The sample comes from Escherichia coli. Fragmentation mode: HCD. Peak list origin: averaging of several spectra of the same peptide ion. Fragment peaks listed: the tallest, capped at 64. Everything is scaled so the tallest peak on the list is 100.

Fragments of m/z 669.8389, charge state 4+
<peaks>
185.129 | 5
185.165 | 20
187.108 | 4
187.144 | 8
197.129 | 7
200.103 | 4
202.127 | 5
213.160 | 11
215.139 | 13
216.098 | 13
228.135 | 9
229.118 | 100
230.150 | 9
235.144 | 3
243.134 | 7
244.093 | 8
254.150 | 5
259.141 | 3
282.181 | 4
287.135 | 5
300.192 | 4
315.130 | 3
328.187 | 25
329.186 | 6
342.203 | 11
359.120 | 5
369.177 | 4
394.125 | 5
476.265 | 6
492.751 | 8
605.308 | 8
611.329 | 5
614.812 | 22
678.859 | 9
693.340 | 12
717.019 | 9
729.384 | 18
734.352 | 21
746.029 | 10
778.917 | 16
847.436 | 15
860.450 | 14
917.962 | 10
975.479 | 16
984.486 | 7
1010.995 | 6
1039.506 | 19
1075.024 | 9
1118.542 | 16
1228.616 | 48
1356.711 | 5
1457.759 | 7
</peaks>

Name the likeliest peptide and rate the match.
VEVLSAGADDYVTKPFHIEEVMAR 99%

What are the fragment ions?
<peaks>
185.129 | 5 ?
185.165 | 20 int VL-CO
187.108 | 4 ?
187.144 | 8 ?
197.129 | 7 ?
200.103 | 4 int AGA
202.127 | 5 ?
213.160 | 11 int VL
215.139 | 13 int IE-CO
216.098 | 13 int SAG
228.135 | 9 ?
229.118 | 100 b2
230.150 | 9 int TK
235.144 | 3 ?
243.134 | 7 int IE
244.093 | 8 int GAD
254.150 | 5 ?
259.141 | 3 ?
282.181 | 4 ?
287.135 | 5 int SAGA
300.192 | 4 a3
315.130 | 3 int AGAD
328.187 | 25 b3
329.186 | 6 int LSAG
342.203 | 11 int EVL
359.120 | 5 int GADD
369.177 | 4 ?
394.125 | 5 int DDY
476.265 | 6 y4
492.751 | 8 y8++
605.308 | 8 y5
611.329 | 5 ?
614.812 | 22 y10++
678.859 | 9 y11++
693.340 | 12 y18+++
717.019 | 9 y19+++
729.384 | 18 y12++
734.352 | 21 y6
746.029 | 10 y20+++
778.917 | 16 y13++
847.436 | 15 y7
860.450 | 14 y14++
917.962 | 10 y15++
975.479 | 16 y16++
984.486 | 7 y8
1010.995 | 6 y17++
1039.506 | 19 y18++
1075.024 | 9 y19++
1118.542 | 16 y20++
1228.616 | 48 y10
1356.711 | 5 y11
1457.759 | 7 y12
</peaks>